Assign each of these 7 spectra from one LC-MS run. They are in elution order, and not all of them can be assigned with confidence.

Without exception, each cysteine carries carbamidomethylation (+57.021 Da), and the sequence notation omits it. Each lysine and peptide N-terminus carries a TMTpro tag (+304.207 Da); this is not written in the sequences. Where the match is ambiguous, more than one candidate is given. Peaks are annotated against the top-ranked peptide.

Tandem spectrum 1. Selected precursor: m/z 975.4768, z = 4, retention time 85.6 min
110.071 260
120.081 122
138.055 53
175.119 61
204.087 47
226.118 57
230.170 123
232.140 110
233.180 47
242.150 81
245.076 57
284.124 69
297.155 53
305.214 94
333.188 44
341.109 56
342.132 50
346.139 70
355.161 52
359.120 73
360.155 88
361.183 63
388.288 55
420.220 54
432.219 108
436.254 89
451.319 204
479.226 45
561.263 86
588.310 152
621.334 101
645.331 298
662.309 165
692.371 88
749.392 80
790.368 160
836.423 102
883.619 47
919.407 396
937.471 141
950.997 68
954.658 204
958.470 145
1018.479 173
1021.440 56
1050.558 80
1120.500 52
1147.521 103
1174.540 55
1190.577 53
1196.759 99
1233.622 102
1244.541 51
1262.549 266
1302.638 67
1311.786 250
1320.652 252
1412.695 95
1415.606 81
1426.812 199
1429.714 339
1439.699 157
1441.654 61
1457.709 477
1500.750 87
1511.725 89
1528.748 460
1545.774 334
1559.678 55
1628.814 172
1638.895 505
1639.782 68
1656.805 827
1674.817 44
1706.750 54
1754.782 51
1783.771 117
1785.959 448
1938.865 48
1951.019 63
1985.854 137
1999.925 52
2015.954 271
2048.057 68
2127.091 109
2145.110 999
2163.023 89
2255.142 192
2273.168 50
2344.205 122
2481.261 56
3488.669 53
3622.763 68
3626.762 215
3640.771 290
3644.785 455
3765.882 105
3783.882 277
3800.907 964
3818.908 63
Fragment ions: 451.319 [y1], 883.619 [y2], 954.658 [y3], 1196.759 [y5], 1311.786 [y6], 1426.812 [y7], 1638.895 [y9], 1785.959 [y10], 950.997 [y11^2+], 2048.057 [y12], 2145.110 [y13], 2273.168 [y14], 2344.205 [y15], 2481.261 [y16], 1639.782 [y24^2+], 436.254 [b1], 621.334 [b3], 692.371 [b4], 749.392 [b5], 836.423 [b6], 937.471 [b7], 1050.558 [b8], 1754.782 [b14], 2127.091 [y13-H2O], 2255.142 [y14-H2O], 1233.622 [b10-H3PO4], 1320.652 [b11-H3PO4], 1457.709 [b12-H3PO4], 1528.748 [b13-H3PO4], 1656.805 [b14-H3PO4], 2015.954 [b17-H3PO4], 2163.023 [b18-H3PO4], 226.118 [QP internal], 297.155 [AQP internal], 359.120 [DN[Deamidated]Q internal], 360.155 [PFD internal], 110.071 [imm. H], 120.081 [imm. F], 305.214 [intact tag]
First choice: MGQAGSTIS[Phospho]NSHAQPFDFPDDN[Deamidated]QNAKK - 70%; or MGQAGSTIS[Phospho]NSHAQPFDFPDDNQN[Deamidated]AKK - 15%

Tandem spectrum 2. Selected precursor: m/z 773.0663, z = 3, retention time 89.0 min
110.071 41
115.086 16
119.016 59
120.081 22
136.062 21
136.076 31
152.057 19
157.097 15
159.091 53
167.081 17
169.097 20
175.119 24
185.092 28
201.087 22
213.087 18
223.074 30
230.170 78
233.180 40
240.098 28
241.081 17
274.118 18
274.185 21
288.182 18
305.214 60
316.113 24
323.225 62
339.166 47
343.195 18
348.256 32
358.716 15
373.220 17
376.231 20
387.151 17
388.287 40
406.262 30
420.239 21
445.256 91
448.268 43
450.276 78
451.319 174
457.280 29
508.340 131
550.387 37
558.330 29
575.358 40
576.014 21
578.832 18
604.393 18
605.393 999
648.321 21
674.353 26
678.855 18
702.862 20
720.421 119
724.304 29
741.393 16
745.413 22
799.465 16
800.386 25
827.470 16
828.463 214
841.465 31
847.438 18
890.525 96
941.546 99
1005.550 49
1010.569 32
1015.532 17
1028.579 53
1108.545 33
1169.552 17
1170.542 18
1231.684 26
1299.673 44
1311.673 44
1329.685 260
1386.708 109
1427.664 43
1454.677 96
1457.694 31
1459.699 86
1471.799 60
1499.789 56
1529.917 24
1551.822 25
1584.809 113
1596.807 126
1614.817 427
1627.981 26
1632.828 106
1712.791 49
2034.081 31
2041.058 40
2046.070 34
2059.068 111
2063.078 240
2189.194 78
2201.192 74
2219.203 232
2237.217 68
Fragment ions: 451.319 [y1], 508.340 [y2], 605.393 [y3], 720.421 [y4], 890.525 [y6], 1005.550 [y7], 575.358 [b2], 288.182 [b2^2+], 1427.664 [b9], 1712.791 [b12], 558.330 [b2-NH3], 828.463 [b5-H3PO4], 941.546 [b6-H3PO4], 1028.579 [b7-H3PO4], 1108.545 [b7-H2O], 1329.685 [b9-H3PO4], 1386.708 [b10-H3PO4], 1499.789 [b11-H3PO4], 1614.817 [b12-H3PO4], 157.097 [PS-CO internal], 167.081 [PS-H2O internal], 185.092 [PS internal], 213.087 [DP internal], 274.118 [SW internal], 159.091 [imm. W], 305.214 [intact tag]
First choice: NRPSS[Phospho]ISWDGLDPGK - 65%; or NRPS[Phospho]SISWDGLDPGK - 30%; or NRPSSIS[Phospho]WDGLDPGK - 5%
These differ only in where the modification sits.

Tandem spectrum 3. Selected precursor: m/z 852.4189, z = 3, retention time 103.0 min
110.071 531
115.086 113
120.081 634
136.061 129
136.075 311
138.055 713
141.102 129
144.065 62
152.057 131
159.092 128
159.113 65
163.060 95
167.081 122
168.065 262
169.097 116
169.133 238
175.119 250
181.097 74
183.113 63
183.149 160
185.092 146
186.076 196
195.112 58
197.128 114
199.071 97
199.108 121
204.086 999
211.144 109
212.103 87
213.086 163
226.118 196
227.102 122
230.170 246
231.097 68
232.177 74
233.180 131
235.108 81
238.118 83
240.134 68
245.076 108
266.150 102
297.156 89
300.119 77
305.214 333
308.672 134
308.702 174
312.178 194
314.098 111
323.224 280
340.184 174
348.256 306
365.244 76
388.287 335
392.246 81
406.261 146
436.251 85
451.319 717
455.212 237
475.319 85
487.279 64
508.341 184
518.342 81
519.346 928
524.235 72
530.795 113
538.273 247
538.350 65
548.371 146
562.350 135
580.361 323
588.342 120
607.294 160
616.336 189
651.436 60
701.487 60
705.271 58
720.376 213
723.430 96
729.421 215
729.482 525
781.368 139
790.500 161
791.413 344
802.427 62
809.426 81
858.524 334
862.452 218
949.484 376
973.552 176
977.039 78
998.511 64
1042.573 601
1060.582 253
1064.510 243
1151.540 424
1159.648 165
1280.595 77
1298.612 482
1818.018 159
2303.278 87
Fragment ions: 175.119 [y1], 312.178 [y2], 538.273 [y4], 705.271 [y5], 524.235 [y9^2+], 406.261 [b1], 519.346 [b2], 729.482 [b4], 858.524 [b5], 973.552 [b6], 1060.582 [b7], 1159.648 [b8], 607.294 [y5-H3PO4], 720.376 [y6-H3PO4], 791.413 [y7-H3PO4], 862.452 [y8-H3PO4], 949.484 [y9-H3PO4], 1064.510 [y10-H3PO4], 1151.540 [y11-H3PO4], 1298.612 [y12-H3PO4], 1042.573 [b7-H2O], 701.487 [a4], 340.184 [PLE internal], 455.212 [PLED internal], 110.071 [imm. H], 120.081 [imm. F], 305.214 [intact tag]
First choice: TLPLEDSVFSDSAAIS[Phospho]PEHR - 99%
Molecular formula: C102[13C]7H173N26[15N]2O40P
Share of listed intensity explained: 42%
Bond coverage: 12 of 19
Specificity: one end was not made by the enzyme

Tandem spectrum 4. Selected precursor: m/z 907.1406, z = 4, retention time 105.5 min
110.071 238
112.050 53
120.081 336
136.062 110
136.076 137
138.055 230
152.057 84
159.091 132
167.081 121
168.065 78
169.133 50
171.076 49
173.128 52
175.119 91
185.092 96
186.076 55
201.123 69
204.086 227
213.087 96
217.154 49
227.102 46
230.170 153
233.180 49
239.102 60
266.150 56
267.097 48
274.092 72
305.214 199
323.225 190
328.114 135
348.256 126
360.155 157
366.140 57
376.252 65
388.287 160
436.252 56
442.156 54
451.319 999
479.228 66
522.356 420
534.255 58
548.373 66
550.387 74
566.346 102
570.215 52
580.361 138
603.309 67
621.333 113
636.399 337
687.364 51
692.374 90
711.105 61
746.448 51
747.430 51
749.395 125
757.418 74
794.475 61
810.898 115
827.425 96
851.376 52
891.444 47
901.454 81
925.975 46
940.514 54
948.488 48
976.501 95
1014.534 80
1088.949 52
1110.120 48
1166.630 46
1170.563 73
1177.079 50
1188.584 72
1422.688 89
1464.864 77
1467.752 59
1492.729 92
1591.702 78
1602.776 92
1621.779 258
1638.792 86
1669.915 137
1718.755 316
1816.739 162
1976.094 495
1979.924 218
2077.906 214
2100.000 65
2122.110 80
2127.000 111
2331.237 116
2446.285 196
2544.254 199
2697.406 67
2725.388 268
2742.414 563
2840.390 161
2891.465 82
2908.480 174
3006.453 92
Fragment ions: 451.319 [y1], 522.356 [y2], 636.399 [y3], 603.309 [y8^2+], 436.252 [b1], 621.333 [b3], 692.374 [b4], 749.395 [b5], 746.448 [y4-H2O], 747.430 [y4-NH3], 976.501 [y6-NH3], 1188.584 [y8-NH3], 1816.739 [b14-H3PO4], 328.114 [PDD internal], 360.155 [PFD internal], 442.156 [PDDN internal], 570.215 [PDDNQ internal], 110.071 [imm. H], 120.081 [imm. F], 305.214 [intact tag]
First choice: MGQAGS[Phospho]TIS[Phospho]NS[Phospho]HAQPFDFPDDNQNAK - 25%; or MGQAGS[Phospho]T[Phospho]IS[Phospho]NSHAQPFDFPDDNQNAK - 25%; or MGQAGS[Phospho]T[Phospho]ISNS[Phospho]HAQPFDFPDDNQNAK - 20%; or MGQAGST[Phospho]IS[Phospho]NS[Phospho]HAQPFDFPDDNQNAK - 15%; or another sequence or form - 15%
These differ only in where the modification sits.

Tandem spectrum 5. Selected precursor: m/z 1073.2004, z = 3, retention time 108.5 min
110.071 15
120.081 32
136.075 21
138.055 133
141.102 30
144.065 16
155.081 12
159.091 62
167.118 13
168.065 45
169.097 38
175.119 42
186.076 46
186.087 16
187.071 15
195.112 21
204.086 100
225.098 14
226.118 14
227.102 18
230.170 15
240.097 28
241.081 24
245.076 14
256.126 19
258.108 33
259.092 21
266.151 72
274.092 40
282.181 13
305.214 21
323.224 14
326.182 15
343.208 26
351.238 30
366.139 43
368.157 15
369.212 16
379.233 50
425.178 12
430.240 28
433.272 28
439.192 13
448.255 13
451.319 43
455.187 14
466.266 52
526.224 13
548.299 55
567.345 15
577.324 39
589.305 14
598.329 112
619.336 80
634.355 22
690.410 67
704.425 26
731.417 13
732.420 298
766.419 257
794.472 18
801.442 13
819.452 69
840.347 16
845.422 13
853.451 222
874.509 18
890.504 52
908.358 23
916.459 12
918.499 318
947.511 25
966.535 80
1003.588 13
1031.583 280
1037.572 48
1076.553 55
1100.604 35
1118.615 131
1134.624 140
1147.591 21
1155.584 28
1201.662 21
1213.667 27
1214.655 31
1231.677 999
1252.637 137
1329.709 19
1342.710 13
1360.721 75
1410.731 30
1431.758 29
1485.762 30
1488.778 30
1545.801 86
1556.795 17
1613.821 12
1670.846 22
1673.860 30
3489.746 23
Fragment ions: 175.119 [y1], 343.208 [y3], 430.240 [y4], 598.329 [y6], 766.419 [y8], 853.451 [y9], 966.535 [y10], 1037.572 [y11], 1134.624 [y12], 1231.677 [y13], 1360.721 [y14], 1431.758 [y15], 1488.778 [y16], 1545.801 [y17], 1673.860 [y19], 916.459 [y21^2+], 433.272 [b1], 548.299 [b2], 619.336 [b3], 732.420 [b4], 918.499 [b5], 1031.583 [b6], 1118.615 [b7], 326.182 [y3-NH3], 1213.667 [y13-H2O], 1214.655 [y13-NH3], 1342.710 [y14-H2O], 1100.604 [b7-H2O], 1201.662 [b8-H2O], 704.425 [a4], 890.504 [a5], 1003.588 [a6], 141.102 [PA-CO internal], 167.118 [PP-CO internal], 169.097 [PA internal], 186.087 [GAG internal], 187.071 [DA internal], 195.112 [PP internal], 227.102 [EP internal], 240.097 [GAE-H2O internal], 258.108 [GAE internal], 266.151 [PPA internal], 282.181 [PAL internal], 369.212 [PALS internal], 379.233 [PPAL internal], 466.266 [PPALS internal], 159.091 [imm. W], 305.214 [intact tag]
First choice: QDALWISTS[Phospho]SAGAGGAEPPALSPAPASPAR - 45%; or QDALWISTSS[Phospho]AGAGGAEPPALSPAPASPAR - 25%; or QDALWIST[Phospho]SSAGAGGAEPPALSPAPASPAR - 25%
These differ only in where the modification sits.

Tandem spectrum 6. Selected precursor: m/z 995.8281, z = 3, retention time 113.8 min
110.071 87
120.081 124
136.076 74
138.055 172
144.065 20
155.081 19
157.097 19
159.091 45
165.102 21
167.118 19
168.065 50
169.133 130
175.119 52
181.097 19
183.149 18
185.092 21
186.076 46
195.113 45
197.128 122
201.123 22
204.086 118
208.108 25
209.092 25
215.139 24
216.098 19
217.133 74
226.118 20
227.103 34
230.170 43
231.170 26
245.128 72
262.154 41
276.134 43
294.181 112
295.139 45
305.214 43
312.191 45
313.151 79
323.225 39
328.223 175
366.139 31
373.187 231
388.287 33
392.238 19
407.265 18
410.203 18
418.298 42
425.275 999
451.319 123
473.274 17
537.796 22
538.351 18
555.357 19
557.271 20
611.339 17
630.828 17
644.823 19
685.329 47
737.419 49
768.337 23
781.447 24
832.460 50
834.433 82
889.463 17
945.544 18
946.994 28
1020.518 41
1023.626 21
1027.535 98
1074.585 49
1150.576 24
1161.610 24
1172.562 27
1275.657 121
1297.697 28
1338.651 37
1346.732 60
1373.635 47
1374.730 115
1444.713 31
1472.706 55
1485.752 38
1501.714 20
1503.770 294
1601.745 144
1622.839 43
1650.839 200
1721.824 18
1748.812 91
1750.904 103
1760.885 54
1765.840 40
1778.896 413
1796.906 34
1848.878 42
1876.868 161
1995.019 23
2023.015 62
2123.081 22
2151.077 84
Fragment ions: 231.170 [y2], 328.223 [y3], 425.275 [y4], 737.419 [y7], 1172.562 [b8], 1373.635 [b10], 1472.706 [b11], 1601.745 [b12], 1748.812 [b13], 1876.868 [b14], 407.265 [y4-H2O], 832.460 [b6-H3PO4], 945.544 [b7-H3PO4], 473.274 [b7-H3PO4^2+], 1074.585 [b8-H3PO4], 537.796 [b8-H3PO4^2+], 1161.610 [b9-H3PO4], 1275.657 [b10-H3PO4], 1374.730 [b11-H3PO4], 1503.770 [b12-H3PO4], 1650.839 [b13-H3PO4], 1778.896 [b14-H3PO4], 2023.015 [b16-H3PO4], 2151.077 [b17-H3PO4], 1444.713 [a11], 1848.878 [a14], 157.097 [PS-CO internal], 167.118 [PP-CO internal], 169.133 [PV-CO internal], 185.092 [PS internal], 195.113 [PP internal], 197.128 [PV internal], 216.098 [SQ internal], 217.133 [PF-CO internal], 226.118 [QP internal], 245.128 [PF internal], 276.134 [FQ internal], 294.181 [PPV internal], 295.139 [QPS-H2O internal], 313.151 [QPS internal], 373.187 [FQP internal], 410.203 [PSQP internal], 557.271 [PFQPS internal], 685.329 [PFQPSQ internal], 120.081 [imm. F], 305.214 [intact tag]
First choice: RSSAGS[Phospho]LESNVEFQPFQPSQPPVL - 85%; or RSS[Phospho]AGSLESNVEFQPFQPSQPPVL - 5%
These differ only in where the modification sits.
Molecular formula: C123[13C]7H203N32[15N]2O44P
Share of listed intensity explained: 67%
Bond coverage: 10 of 23
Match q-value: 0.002
Specificity: one end was not made by the enzyme

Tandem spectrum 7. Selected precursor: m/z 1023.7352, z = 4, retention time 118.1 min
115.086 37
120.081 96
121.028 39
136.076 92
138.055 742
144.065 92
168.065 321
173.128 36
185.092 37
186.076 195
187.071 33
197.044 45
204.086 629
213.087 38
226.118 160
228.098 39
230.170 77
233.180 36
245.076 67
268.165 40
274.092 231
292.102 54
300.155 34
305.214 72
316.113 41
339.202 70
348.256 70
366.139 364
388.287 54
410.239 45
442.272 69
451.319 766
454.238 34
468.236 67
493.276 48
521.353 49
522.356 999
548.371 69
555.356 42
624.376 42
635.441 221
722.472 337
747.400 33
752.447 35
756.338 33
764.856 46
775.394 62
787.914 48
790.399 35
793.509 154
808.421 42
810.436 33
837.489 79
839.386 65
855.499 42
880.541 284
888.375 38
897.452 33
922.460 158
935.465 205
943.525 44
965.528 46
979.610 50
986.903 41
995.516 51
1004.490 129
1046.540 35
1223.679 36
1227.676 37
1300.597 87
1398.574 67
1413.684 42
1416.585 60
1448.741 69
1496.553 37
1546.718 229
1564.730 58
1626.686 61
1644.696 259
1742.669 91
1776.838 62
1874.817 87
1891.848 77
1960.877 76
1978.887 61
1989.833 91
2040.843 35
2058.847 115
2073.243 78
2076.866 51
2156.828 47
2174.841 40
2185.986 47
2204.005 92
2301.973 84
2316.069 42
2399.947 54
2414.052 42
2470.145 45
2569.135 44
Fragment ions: 451.319 [y1], 522.356 [y2], 635.441 [y3], 722.472 [y4], 793.509 [y5], 880.541 [y6], 979.610 [y7], 1223.679 [y9], 442.272 [b1], 555.356 [b2], 935.465 [b5], 468.236 [b5^2+], 1742.669 [b12], 986.903 [b14^2+], 2174.841 [b16], 2399.947 [b18], 1776.838 [y31-H3PO4^2+], 624.376 [b3-H3PO4], 837.489 [b5-H3PO4], 1004.490 [b6-H3PO4], 1416.585 [b10-H3PO4], 1496.553 [b10-H2O], 1644.696 [b12-H3PO4], 888.375 [b13-H3PO4^2+], 1874.817 [b14-H3PO4], 1989.833 [b15-H3PO4], 2076.866 [b16-H3PO4], 2156.828 [b16-H2O], 2301.973 [b18-H3PO4], 185.092 [SP internal], 187.071 [AD internal], 226.118 [PQ internal], 245.076 [DE internal], 300.155 [LAD internal], 316.113 [ADE internal], 339.202 [PQL internal], 410.239 [PQLA internal], 305.214 [intact tag]
First choice: HLS[Phospho]NVS[Phospho]S[Phospho]TGSIDMVDSPQLATLADEVSASLAK - 30%; or HLS[Phospho]NVS[Phospho]STGS[Phospho]IDMVDSPQLATLADEVSASLAK - 20%; or HLS[Phospho]NVS[Phospho]ST[Phospho]GSIDMVDSPQLATLADEVSASLAK - 20%; or HLS[Phospho]NVSS[Phospho]TGS[Phospho]IDMVDSPQLATLADEVSASLAK - 15%; or another sequence or form - 15%
These differ only in where the modification sits.

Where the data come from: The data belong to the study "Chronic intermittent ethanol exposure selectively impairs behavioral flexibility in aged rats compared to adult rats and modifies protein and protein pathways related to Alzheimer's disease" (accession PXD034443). Sample organism: Rattus norvegicus. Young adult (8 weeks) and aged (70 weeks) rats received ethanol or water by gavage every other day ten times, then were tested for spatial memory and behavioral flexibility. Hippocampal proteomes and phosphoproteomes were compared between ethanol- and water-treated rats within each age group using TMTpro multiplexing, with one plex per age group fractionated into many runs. Sample details: material: hippocampus; time: aged (70 weeks old at start); extract: phosphopeptide enrichment; tmt mix: ethanol gavage and water gavage rats; fraction: 11. Enzyme used for proteolysis: trypsin. Instrument for these spectra: Q Exactive HF.